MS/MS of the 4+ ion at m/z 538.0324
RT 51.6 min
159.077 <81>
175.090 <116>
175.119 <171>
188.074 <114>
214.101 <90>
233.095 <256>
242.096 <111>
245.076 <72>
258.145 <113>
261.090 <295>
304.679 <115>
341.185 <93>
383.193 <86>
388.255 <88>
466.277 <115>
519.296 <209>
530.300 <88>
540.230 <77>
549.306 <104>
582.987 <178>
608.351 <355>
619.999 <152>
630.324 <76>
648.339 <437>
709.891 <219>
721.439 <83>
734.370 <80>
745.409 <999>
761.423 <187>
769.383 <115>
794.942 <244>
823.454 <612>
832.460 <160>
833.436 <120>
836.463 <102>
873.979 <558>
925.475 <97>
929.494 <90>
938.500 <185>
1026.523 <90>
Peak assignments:
int TG	159.077
y1	175.119
int ME-CO	233.095
int TGV	258.145
int ME	261.090
y5 2+	304.679
y3	466.277
y14 3+	530.300
y15 3+	549.306
y16 3+	582.987
y5	608.351
y12 2+	709.891
y6	721.439
y13 2+	745.409
y14 2+	794.942
y15 2+	823.454
y7	836.463
y16 2+	873.979
y17-H2O 2+	929.494
y17 2+	938.500
Proposed peptide: AAMETGVATRPLDDIAAYKR, confident
Formula: C92H153N27O30S | Precursor mass error: +0.4 ppm | Intensity explained: 66% | Backbone bonds with an ion: 11 of 19 | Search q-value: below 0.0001 | From protein: Malate dehydrogenase (Oxaloacetate-decarboxylating) (NADP(+))., Phosphate acetyltransferase (Pden_2224, A1B472) | Protein positions: 402-421 | Residues the ladder does not order: A1-M3, T9-D13, Y18-K19

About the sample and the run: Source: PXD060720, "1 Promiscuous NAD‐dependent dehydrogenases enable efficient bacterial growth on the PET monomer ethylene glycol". The sample originates from Paracoccus denitrificans SD1. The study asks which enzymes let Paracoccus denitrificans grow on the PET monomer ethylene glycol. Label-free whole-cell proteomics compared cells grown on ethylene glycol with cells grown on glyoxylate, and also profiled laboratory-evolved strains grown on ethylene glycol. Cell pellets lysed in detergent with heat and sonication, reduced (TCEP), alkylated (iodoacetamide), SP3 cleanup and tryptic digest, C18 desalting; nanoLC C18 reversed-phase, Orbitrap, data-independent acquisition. Experimental condition: material: cells. The protein sample was treated with trypsin for digestion. Run on Orbitrap Exploris 480, fragmented with HCD.